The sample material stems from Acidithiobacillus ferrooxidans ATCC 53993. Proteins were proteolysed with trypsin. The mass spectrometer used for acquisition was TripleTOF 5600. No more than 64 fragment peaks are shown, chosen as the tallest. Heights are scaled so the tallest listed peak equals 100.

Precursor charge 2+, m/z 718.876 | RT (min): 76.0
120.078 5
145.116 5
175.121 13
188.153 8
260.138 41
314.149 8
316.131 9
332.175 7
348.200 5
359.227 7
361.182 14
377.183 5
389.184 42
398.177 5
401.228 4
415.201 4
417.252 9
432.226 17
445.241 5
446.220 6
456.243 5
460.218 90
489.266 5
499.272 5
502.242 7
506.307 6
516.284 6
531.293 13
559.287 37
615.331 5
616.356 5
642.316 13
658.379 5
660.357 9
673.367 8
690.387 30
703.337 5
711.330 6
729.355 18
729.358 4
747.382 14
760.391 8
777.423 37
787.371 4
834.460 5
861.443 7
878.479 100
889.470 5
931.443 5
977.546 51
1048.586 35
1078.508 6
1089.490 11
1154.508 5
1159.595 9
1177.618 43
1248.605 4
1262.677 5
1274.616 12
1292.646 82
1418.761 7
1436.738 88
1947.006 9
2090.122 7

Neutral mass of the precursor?
From (m/z − 1.00728) × 2 we get 1435.737 Da.

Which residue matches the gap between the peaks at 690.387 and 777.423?
The peaks are 87.036 apart, matching serine (S) with residue mass 87.032.

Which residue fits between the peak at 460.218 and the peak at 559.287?
The gap is 99.069, which matches valine (V), residue mass 99.068.

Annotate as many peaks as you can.
F immonium at 120.078; y1 at 175.121; b1 at 260.138; a2 at 361.182; b2 at 389.184; a3 at 432.226; b3 at 460.218; y9²⁺ at 489.266; y4 at 506.307; y10-NH3²⁺ at 516.284; a4 at 531.293; b4 at 559.287; b5-H2O at 642.316; y6-NH3 at 673.367; y6 at 690.387; b6-H2O at 729.355; y7-NH3 at 760.391; y7 at 777.423; y8-NH3 at 861.443; y8 at 878.479; b8 at 931.443; y9 at 977.546; y10 at 1048.586; b9 at 1078.508; y11-H2O at 1159.595; y11 at 1177.618

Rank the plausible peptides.
[iTRAQ4plex]-DEAVTSPSFLAR (prob. 99%)

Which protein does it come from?
Small ribosomal subunit protein bS6 (rpsF, B5EPA0), residues 93 to 104.

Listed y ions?
y1, y4, y6, y7, y8, y9, y10 and y11.

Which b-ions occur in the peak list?
b1, b2, b3, b4, b8 and b9.